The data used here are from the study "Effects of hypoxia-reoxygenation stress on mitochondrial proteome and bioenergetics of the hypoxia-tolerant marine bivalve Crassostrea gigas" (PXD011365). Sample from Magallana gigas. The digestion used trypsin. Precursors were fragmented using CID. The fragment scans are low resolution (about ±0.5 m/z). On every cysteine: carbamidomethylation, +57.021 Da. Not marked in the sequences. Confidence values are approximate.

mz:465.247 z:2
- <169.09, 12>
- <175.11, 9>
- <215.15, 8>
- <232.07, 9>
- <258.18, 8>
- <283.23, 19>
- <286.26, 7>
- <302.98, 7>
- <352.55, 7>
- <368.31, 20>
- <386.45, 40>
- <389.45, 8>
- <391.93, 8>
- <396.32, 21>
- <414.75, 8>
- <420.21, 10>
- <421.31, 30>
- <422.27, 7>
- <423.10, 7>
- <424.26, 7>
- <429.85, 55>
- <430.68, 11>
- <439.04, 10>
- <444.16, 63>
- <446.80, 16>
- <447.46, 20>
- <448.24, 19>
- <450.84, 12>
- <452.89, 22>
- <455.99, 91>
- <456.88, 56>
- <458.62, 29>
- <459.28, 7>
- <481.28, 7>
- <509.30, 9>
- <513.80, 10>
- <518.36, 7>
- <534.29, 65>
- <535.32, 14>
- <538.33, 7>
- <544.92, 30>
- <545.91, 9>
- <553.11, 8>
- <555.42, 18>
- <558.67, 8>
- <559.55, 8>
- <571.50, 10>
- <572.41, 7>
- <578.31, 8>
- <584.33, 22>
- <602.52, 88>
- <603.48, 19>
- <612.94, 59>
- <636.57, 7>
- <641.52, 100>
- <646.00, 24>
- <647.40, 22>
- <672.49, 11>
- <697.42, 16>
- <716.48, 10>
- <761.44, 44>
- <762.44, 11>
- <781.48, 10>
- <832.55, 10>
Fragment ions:
m/z 169.09: b(2)
m/z 175.11: y(1)
m/z 283.23: b(3)
m/z 368.31: a(4)
m/z 396.32: b(4)
m/z 421.31: y(3)
m/z 422.27: y(3) isotope
m/z 455.99: precursor-H2O^2+
m/z 481.28: a(5)
m/z 509.30: b(5)
m/z 534.29: y(4)
m/z 535.32: y(4) isotope
m/z 647.40: y(5)
m/z 761.44: y(6)
m/z 762.44: y(6) isotope
m/z 832.55: y(7)
Candidates:
* PANILMDR 99%
Modified residues: none
Calculated monoisotopic mass: 928.4800 Da
Share of listed intensity explained: 29%
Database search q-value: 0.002
Specificity: one end was not made by the enzyme